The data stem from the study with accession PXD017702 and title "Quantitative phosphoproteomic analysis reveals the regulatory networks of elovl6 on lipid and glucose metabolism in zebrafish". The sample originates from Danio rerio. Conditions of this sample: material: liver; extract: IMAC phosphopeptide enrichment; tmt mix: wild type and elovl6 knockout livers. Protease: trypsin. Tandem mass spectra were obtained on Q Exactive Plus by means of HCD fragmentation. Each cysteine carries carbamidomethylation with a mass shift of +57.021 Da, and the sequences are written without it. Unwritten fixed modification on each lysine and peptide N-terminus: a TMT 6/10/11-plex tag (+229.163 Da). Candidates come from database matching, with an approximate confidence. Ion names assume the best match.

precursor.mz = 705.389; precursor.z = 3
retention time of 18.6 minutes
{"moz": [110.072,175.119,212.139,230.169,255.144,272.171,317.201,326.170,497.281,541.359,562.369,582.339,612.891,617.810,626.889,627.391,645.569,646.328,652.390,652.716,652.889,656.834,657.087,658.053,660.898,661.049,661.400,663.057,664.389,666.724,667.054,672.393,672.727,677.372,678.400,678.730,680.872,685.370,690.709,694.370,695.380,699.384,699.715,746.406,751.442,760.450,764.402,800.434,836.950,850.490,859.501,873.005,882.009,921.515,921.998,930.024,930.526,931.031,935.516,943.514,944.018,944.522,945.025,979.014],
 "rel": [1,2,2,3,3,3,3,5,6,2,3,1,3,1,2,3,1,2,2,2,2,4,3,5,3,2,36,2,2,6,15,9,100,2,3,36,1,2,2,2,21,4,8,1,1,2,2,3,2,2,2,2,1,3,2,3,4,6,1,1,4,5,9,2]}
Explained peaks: y1 at 175.119 | intact tag at 230.169 | y2-17 at 255.144 | y2 at 272.171 | b1 at 317.201 | y4 at 497.281 | b6^2+ at 562.369 | b7^2+ at 626.889 | b7^2+ iso1 at 627.391 | b8-98^2+ at 661.400 | precursor-98^3+ at 672.727 | y6-18 at 677.372 | y6 at 695.380 | precursor-18^3+ at 699.384 | precursor-17^3+ at 699.715 | b10-98^2+ at 760.450 | y7-98 at 764.402 | b10-18^2+ at 800.434 | y13-98^2+ at 850.490 | b12-98^2+ at 873.005 | b12^2+ at 921.998
Proposed sequence: SPKPVRES[+79.9663]PTPQPR
P(correct): 0.99
Elemental formula: C84[13C]8H155N24[15N]2O28P | Bond coverage: 7 of 13 | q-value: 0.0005 | From protein: Sickle tail protein homolog isoform X1 (si:ch211-207d6.2, A0AB32TA06) | Species: Danio rerio | Measured neutral mass: 2113.145 Da | Order not fixed by the main ion series: P2-R6, P9-T10, P11-Q12